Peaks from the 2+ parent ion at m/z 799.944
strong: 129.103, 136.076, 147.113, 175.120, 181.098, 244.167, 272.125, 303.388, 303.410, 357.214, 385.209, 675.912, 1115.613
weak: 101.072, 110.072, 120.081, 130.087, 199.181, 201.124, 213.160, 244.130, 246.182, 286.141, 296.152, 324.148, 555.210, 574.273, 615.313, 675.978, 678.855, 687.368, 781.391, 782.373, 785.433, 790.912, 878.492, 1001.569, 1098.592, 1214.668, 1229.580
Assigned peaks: 147.113 y1 +K | 244.167 y2 +P | 1001.569 y9 | 1115.613 y10 +N | 1214.668 y11 +V | 272.125 b3 +VGD | 385.209 b4 +L | 130.087 y1-NH3 | 1098.592 y10-NH3 | 129.103 a2 | 244.130 a3 | 357.214 a4 | 286.141 int GDL | 101.072 imm Q
Call: VGDLVNSTSLQLQPK
Estimated probability: 0.90
Other possibilities: nothing close
Formula: C69H119N19O24 | Monoisotopic mass: 1597.8675 Da | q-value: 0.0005 | Organism: Drosophila melanogaster | Measured neutral mass: 1597.873 Da

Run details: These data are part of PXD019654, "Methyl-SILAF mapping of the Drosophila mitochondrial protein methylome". Derived from Drosophila melanogaster. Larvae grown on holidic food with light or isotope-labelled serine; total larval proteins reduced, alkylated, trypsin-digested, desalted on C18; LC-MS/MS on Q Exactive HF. For digestion, trypsin was used. Tandem mass spectra were obtained by HCD.